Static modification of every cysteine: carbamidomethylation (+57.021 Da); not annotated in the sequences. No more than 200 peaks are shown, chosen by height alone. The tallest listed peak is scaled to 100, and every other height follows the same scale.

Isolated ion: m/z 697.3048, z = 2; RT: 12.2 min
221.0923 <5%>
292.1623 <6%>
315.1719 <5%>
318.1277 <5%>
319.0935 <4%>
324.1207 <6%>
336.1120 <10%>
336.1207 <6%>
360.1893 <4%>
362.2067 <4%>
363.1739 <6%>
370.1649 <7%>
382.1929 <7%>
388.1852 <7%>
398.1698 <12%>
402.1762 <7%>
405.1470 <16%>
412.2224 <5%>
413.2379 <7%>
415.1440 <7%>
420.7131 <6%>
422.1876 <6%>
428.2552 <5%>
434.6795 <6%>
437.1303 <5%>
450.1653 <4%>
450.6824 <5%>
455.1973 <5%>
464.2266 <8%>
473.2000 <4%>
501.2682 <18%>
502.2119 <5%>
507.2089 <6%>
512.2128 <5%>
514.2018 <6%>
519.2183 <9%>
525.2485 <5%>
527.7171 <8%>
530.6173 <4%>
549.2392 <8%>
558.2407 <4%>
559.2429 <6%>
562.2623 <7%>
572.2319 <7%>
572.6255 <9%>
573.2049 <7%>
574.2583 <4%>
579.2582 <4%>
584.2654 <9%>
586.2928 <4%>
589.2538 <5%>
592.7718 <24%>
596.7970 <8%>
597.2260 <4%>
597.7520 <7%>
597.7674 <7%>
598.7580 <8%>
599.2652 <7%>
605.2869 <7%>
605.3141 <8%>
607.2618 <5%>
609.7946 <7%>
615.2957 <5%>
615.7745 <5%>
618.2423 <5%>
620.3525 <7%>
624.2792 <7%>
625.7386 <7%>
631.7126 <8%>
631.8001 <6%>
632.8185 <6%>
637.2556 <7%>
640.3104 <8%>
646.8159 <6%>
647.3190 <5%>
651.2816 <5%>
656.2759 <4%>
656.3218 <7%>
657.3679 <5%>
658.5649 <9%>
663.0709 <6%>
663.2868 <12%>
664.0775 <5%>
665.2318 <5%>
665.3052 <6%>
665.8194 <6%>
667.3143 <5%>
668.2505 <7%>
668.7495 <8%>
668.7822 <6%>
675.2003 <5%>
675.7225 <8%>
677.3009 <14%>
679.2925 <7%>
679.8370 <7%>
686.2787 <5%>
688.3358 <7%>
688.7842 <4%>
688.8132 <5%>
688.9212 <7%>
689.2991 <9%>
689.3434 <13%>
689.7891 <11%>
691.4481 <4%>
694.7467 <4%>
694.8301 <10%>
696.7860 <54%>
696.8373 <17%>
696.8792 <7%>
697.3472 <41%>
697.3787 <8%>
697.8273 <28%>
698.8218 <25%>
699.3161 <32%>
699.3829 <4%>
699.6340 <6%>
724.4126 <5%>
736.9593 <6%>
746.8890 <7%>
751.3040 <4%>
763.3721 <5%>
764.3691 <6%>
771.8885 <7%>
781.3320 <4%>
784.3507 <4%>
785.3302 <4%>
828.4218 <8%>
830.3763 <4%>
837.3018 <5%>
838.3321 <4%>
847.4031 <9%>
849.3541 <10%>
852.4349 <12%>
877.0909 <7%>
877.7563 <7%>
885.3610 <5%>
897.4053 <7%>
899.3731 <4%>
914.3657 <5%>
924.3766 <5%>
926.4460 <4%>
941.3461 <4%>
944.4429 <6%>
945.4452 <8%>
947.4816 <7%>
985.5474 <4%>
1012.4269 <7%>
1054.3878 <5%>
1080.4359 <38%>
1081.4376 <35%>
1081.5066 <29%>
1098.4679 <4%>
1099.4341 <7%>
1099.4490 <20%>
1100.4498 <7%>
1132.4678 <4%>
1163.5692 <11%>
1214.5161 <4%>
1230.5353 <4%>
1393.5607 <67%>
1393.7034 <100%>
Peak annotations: {"382.1929": "y3", "847.4031": "y7", "944.4429": "y8", "1230.5353": "y11", "615.7745": "y11++", "221.0923": "b2", "336.1207": "b3", "450.1653": "b4", "1012.4269": "b9", "1099.4490": "b10", "830.3763": "y7-NH3", "926.4460": "y8-H2O", "607.2618": "y11-NH3++", "597.7674": "b11-H2O++", "688.7842": "precursor-NH3++", "1100.4498": "b10 isotope"}
Sequence: YGDNPHQEASLY, 65%
Precursor neutral mass: 1392.595 Da

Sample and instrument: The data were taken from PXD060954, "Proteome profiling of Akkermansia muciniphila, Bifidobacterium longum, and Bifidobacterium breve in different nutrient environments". organism=Akkermansia muciniphila ATCC BAA-835. Experimental condition: strain: ATCC BAA-835; treatment: monoculture; medium: BHI base medium; material: cell pellet; time: 24 h. Proteolysis: trypsin. Instrument used: timsTOF Pro.